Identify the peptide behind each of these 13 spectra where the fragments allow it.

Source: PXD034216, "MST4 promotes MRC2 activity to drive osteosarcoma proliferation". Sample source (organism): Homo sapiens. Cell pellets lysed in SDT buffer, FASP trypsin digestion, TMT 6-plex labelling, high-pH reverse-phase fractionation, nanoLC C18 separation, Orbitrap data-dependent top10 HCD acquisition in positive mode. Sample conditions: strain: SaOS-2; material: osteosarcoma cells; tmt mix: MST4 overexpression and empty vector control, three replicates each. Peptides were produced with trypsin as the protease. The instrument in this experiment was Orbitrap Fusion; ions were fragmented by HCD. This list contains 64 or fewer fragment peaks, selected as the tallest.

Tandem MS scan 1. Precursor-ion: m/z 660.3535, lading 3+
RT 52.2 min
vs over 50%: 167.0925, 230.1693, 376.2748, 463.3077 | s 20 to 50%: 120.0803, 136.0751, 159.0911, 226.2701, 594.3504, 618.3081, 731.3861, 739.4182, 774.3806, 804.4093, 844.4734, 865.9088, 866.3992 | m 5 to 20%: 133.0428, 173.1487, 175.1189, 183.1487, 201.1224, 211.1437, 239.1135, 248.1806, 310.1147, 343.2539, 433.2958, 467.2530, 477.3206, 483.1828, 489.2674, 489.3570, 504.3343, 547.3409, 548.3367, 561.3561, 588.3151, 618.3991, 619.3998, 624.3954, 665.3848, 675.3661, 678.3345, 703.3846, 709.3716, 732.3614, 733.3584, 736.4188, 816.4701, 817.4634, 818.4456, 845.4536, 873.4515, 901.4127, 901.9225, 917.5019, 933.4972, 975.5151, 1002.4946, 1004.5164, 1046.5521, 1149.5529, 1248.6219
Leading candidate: [TMT6plex]-MQELLMAH[Carbamidomethyl]DFTK[TMT6plex] - 0.75
Explained peaks:
ion	m/z
Imm-F	120.0803
whole tag	230.1693
y1	376.2748
y5^2	467.2530
y2	477.3206
b2	489.2674
b3	618.3081
y3	624.3954
b9^2	678.3345
b4	731.3861
y4	739.4182
b5	844.4734
y5	933.4972
b6	975.5151
y6	1004.5164
b7	1046.5521

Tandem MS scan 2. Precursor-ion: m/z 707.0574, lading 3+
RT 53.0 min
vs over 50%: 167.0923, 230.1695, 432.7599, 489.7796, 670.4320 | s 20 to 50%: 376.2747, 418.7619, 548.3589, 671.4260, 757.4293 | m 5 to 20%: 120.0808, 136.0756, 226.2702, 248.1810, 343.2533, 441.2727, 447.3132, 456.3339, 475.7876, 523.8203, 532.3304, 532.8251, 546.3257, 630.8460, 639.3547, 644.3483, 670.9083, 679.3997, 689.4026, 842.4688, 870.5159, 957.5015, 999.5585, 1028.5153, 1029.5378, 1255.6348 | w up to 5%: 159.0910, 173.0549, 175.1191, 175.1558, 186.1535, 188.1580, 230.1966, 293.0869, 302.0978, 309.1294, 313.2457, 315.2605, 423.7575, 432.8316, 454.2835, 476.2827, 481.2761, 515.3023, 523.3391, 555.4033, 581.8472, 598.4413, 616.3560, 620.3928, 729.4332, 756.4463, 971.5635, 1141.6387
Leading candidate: [TMT6plex]-LIVDH[Carbamidomethyl]NIADYMTAK[TMT6plex] - 0.75
Explained peaks:
ion	m/z
Imm-Y	136.0756
whole tag	230.1695
internal H[Carbamidomethyl]N	309.1294
a1	315.2605
b1	343.2533
y1	376.2747
b5-H2O^2	423.7575
b5^2	432.7599
y2	447.3132
b2	456.3339
b6-NH3^2	481.2761
b6^2	489.7796
b7^2	546.3257
y3	548.3589
b3	555.4033
b8^2	581.8472
b9-NH3^2	630.8460
b9^2	639.3547
b4	670.4320
y4	679.3997
y5	842.4688
y6	957.5015
y7	1028.5153
y9	1255.6348

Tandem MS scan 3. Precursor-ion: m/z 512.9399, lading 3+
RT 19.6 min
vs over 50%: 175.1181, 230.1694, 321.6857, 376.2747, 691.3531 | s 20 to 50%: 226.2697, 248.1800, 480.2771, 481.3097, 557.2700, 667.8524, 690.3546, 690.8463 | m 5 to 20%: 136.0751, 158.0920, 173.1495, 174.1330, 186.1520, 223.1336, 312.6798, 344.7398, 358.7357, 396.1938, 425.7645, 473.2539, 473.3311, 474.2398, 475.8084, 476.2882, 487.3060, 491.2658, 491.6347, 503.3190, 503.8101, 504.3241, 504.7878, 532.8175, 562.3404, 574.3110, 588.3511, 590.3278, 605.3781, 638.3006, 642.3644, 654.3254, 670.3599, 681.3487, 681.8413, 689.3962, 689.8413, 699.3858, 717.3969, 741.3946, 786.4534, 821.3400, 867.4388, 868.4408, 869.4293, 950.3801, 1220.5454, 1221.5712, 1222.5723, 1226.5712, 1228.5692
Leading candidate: [TMT6plex]-K[TMT6plex]EYEED[Dehydrated]GAR - 0.20; else [TMT6plex]-K[TMT6plex]EYEE[Dehydrated]DGAR - 0.15
Positional isomers that this scan does not fully resolve.
Explained peaks (best match):
ion	m/z
Imm-Y	136.0751
y1-NH3	158.0920
y1	175.1181
whole tag	230.1694
b2^2	358.7357
b4^2	504.7878
b8^2	681.8413
y7	821.3400
y8	950.3801

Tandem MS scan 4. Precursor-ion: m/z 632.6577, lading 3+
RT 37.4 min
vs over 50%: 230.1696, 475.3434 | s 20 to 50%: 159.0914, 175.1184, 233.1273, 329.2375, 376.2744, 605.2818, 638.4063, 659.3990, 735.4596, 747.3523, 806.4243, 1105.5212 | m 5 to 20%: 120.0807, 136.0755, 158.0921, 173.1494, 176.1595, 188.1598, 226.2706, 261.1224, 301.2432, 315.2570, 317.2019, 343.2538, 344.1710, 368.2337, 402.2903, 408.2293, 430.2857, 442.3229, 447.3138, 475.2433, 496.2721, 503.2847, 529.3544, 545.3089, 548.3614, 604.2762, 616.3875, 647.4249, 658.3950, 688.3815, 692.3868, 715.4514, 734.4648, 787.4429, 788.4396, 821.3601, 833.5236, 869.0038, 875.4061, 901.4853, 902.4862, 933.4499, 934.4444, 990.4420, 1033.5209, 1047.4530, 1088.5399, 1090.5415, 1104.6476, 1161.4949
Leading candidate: [TMT6plex]-LC[Carbamidomethyl]EDQN[Deamidated]GNPYVK[TMT6plex] - 0.98
Intensity explained: 39%
Explained peaks:
ion	m/z
Imm-Y	136.0755
whole tag	230.1696
a1	315.2570
b1	343.2538
y4^2	368.2337
y1	376.2744
y2	475.3434
b2	503.2847
y3	638.4063
y4	735.4596
b4	747.3523
b5	875.4061
b6	990.4420
b7	1047.4530
b8	1161.4949

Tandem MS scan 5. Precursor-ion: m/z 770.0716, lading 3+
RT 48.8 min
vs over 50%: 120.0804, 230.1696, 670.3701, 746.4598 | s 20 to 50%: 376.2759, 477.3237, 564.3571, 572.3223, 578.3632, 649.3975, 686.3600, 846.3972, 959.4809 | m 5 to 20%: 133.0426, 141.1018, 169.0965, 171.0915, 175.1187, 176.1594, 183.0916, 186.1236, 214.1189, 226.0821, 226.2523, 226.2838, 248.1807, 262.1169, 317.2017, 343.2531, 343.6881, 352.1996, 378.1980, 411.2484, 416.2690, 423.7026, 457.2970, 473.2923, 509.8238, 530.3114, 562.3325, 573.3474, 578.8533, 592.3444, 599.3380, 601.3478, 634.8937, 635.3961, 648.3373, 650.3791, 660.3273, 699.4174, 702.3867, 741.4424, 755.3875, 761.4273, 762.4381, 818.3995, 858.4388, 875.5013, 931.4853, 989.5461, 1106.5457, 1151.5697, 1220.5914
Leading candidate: [TMT6plex]-INN[Deamidated]NC[Carbamidomethyl]IFNVNEPATTK[TMT6plex] - 0.95
Intensity explained: 55%
Explained peaks:
ion	m/z
Imm-F	120.0804
Imm-C(cam)	133.0426
internal PA-CO	141.1018
internal PA	169.0965
internal NV-CO	186.1236
internal NV	214.1189
whole tag	230.1696
internal FN	262.1169
b1	343.2531
y1	376.2759
b2	457.2970
y2	477.3237
b3	572.3223
y3	578.3632
b4	686.3600
y5	746.4598
a5	818.3995
b5	846.3972
y6	875.5013
a6	931.4853
b6	959.4809
y7	989.5461
b7	1106.5457
b8	1220.5914

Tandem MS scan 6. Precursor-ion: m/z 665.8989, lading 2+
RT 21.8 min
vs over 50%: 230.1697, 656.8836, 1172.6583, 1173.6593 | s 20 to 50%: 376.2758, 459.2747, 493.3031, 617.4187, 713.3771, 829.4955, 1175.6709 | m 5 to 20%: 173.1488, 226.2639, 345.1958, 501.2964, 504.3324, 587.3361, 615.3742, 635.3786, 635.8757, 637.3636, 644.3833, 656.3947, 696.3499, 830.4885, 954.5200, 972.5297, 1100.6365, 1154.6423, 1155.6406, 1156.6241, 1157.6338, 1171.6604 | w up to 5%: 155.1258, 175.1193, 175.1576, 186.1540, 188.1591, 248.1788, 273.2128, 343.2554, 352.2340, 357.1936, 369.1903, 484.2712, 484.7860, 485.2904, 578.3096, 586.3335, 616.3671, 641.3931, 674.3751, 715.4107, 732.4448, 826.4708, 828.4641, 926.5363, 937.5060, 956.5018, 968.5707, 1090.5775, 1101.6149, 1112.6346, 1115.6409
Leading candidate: [TMT6plex]-DRPDIQK[TMT6plex] picked at isotope +1 - 0.99
Intensity explained: 49%
Explained peaks:
ion	m/z
whole tag	230.1697
b1	345.1958
b4^2	357.1936
internal RPD	369.1903
y1	376.2758
b2-NH3	484.2712
y6-NH3^2	484.7860
y6-NH3^2 iso1	485.2904
y6^2	493.3031
b2	501.2964
y2	504.3324
y3	617.4187
precursor-H2O^2	656.3947
precursor-NH3^2	656.8836
b4-NH3	696.3499
b4	713.3771
y4-NH3	715.4107
y4	732.4448
b5	826.4708
y5	829.4955
b6	954.5200
y6-NH3	968.5707

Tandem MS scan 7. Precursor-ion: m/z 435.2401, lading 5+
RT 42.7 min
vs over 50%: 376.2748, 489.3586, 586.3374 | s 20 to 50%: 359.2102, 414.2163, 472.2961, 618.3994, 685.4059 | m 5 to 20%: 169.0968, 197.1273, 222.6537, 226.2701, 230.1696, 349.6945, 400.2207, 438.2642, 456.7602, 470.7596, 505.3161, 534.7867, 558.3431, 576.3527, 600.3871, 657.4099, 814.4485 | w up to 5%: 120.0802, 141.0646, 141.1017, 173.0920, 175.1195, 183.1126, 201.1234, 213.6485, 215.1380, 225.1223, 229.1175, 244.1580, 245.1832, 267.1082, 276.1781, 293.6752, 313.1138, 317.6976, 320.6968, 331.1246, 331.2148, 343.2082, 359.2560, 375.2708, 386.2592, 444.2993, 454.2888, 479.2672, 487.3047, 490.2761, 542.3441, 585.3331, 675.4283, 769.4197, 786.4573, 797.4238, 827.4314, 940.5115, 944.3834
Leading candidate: [TMT6plex]-AHLM[Oxidation]EIQVN[Deamidated]GGTVAEK[TMT6plex] - 0.90
Intensity explained: 34%
Explained peaks:
ion	m/z
whole tag	230.1696
y2-H2O^2	244.1580
b3^2	276.1781
internal N[Deamidated]GGT	331.1246
b4^2	349.6945
y1	376.2748
b5^2	414.2163
b2	438.2642
b6^2	470.7596
y2-H2O	487.3047
y2	505.3161
b7^2	534.7867
y3-H2O	558.3431
y3	576.3527
y4-H2O	657.4099
y4	675.4283
b5	827.4314
b6	940.5115

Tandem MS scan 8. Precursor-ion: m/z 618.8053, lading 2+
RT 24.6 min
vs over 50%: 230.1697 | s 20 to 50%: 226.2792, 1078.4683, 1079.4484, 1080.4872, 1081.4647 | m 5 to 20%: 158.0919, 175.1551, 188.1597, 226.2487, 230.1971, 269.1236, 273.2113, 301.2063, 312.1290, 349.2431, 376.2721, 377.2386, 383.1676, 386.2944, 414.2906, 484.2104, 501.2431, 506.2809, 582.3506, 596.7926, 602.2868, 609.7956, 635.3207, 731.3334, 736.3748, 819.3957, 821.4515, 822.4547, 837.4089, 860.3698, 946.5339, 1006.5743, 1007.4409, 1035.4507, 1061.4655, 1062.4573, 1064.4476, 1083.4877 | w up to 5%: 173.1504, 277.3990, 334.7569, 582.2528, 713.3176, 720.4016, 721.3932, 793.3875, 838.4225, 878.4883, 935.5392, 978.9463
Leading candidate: [TMT6plex]-FEETTAD[Dehydrated]GR - 0.80; else [TMT6plex]-FEETT[Dehydrated]ADGR - 0.05
Positional isomers that this scan does not fully resolve.
Explained peaks (best match):
ion	m/z
y1-NH3	158.0919
whole tag	230.1697
y3-NH3	312.1290
a1	349.2431
b1	377.2386
y4-NH3	383.1676
y5-NH3	484.2104
y5	501.2431
b2	506.2809
y6	602.2868
precursor-H2O^2	609.7956
b3	635.3207
y7-H2O	713.3176
y7	731.3334
b4	736.3748
b5-H2O	819.3957
b5	837.4089
y8	860.3698

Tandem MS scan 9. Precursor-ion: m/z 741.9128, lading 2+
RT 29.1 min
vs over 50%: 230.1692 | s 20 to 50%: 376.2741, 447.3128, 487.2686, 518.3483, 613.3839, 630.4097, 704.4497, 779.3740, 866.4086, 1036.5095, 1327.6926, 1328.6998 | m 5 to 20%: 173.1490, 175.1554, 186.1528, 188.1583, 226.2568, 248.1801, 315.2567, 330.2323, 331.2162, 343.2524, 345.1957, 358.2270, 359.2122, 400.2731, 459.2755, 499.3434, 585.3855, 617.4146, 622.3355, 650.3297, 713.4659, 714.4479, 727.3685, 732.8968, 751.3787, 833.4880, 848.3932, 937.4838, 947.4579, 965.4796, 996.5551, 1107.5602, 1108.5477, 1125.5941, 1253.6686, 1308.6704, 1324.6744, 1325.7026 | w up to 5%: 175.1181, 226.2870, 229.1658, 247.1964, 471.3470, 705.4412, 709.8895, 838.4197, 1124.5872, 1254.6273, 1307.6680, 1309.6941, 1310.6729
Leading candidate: [TMT6plex]-QQ[Deamidated]YESVAAK[TMT6plex] - 0.80; else [TMT6plex]-Q[Deamidated]QYESVAAK[TMT6plex] - 0.20
Positional isomers that this scan does not fully resolve.
Explained peaks (best match):
ion	m/z
whole tag	230.1692
a1	330.2323
b1	358.2270
y1	376.2741
y2	447.3128
a2	459.2755
b2	487.2686
y3	518.3483
y4	617.4146
a3	622.3355
b3	650.3297
y5	704.4497
precursor-H2O^2	732.8968
a4	751.3787
b4	779.3740
y6	833.4880
b5-H2O	848.3932
b5	866.4086
a6	937.4838
b6-H2O	947.4579
b6	965.4796
y7	996.5551
b7	1036.5095
b8	1107.5602
y8	1125.5941

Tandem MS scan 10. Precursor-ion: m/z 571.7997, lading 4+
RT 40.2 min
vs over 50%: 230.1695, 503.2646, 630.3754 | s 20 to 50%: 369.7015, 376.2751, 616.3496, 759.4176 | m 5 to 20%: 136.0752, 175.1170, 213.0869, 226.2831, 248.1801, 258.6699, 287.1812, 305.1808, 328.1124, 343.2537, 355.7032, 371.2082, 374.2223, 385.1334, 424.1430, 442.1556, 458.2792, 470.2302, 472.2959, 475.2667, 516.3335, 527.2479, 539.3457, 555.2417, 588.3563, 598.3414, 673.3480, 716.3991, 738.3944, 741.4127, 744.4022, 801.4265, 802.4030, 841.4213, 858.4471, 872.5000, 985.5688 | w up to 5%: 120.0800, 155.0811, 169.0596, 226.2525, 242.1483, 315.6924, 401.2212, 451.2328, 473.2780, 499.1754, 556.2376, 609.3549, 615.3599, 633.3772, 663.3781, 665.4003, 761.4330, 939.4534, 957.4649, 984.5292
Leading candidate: [TMT6plex]-SGELQGGPDDNLIEGGGT[Dehydrated]K[TMT6plex] - 0.90
Intensity explained: 71%
Explained peaks:
ion	m/z
internal GP	155.0811
internal PD	213.0869
whole tag	230.1695
internal LQ	242.1483
y3^2	258.6699
y4^2	287.1812
y5^2	315.6924
internal PDD	328.1124
y6-H2O^2	371.2082
b2	374.2223
y1	376.2751
internal GPDD	385.1334
internal PDDN	442.1556
a3	475.2667
b3	503.2646
y3	516.3335
internal PDDNL	555.2417
a4	588.3563
b4-H2O	598.3414
b4	616.3496
y5	630.3754
y6-H2O	741.4127
b5	744.4022
y6	759.4176
b6	801.4265
b7-NH3	841.4213
b7	858.4471
y7	872.5000

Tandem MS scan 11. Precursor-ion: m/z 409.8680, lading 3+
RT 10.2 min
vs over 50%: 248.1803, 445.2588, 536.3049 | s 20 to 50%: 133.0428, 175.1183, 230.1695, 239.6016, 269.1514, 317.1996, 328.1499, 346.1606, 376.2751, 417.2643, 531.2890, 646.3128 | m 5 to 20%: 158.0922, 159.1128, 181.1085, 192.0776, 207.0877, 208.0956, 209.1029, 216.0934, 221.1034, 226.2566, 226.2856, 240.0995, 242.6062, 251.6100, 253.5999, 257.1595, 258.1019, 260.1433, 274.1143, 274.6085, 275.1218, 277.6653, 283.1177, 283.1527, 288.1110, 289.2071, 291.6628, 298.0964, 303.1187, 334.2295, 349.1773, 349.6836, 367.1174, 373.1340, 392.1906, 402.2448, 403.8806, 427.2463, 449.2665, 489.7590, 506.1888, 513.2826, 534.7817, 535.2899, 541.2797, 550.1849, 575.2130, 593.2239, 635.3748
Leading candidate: AHHC[Carbamidomethyl]SVC[Carbamidomethyl]K[TMT6plex] - 0.99
Intensity explained: 35%
Explained peaks:
ion	m/z
Imm-C(cam)	133.0428
a2	181.1085
b2	209.1029
whole tag	230.1695
b4^2	253.5999
y2-NH3^2	260.1433
b5-H2O^2	288.1110
b3-H2O	328.1499
b3	346.1606
y1	376.2751
b4	506.1888
y2	536.3049
b5-H2O	575.2130
b5	593.2239
y3	635.3748

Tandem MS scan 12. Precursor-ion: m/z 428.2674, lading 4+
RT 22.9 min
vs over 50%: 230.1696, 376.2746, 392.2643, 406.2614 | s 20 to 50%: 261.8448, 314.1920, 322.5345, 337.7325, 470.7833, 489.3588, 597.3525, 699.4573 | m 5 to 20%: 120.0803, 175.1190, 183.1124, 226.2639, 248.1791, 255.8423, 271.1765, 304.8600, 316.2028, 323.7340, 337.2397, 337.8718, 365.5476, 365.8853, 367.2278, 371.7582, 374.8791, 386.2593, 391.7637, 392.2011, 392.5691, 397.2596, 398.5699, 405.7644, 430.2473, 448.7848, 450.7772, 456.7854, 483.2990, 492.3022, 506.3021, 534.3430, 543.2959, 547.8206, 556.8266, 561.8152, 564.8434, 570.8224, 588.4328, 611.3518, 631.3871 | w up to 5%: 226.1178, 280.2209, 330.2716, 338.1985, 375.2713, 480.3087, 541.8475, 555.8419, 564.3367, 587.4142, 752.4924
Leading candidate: [TMT6plex]-K[TMT6plex]SHEAE[Dehydrated]VLK[TMT6plex] - 0.90
Intensity explained: 51%
Explained peaks:
ion	m/z
whole tag	230.1696
b3^3	271.1765
b4^3	314.1920
b2^2	337.7325
b5^3	337.8718
b6^3	374.8791
y1	376.2746
b3-H2O^2	397.2596
b3^2	406.2614
b4^2	470.7833
y2	489.3588
b5^2	506.3021
b6^2	561.8152
y3	588.4328
b7^2	611.3518
y4	699.4573
y5-H2O	752.4924

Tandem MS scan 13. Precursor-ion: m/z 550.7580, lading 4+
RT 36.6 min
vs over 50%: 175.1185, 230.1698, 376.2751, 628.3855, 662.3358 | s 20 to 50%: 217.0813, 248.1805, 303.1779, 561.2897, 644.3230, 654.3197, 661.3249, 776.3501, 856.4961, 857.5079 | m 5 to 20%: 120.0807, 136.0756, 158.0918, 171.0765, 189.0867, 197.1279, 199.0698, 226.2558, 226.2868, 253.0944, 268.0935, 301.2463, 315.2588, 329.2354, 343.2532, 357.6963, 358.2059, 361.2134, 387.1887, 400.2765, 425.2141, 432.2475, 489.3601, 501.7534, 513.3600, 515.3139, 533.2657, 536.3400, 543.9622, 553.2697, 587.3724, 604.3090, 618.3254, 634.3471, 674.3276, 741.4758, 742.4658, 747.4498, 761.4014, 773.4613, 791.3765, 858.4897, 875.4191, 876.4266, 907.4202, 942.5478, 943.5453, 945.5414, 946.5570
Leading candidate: [TMT6plex]-MAETVDTSEMVN[Deamidated]GATEQR picked at isotope +1 - 0.90
Intensity explained: 40%
Explained peaks:
ion	m/z
y1-NH3	158.0918
y1	175.1185
whole tag	230.1698
y2	303.1779
b1	361.2134
b2	432.2475
y4	533.2657
b3	561.2897
y5	604.3090
b4-H2O	644.3230
y6	661.3249
b4	662.3358
b5	761.4014
y7	776.3501
y8	875.4191
b6	876.4266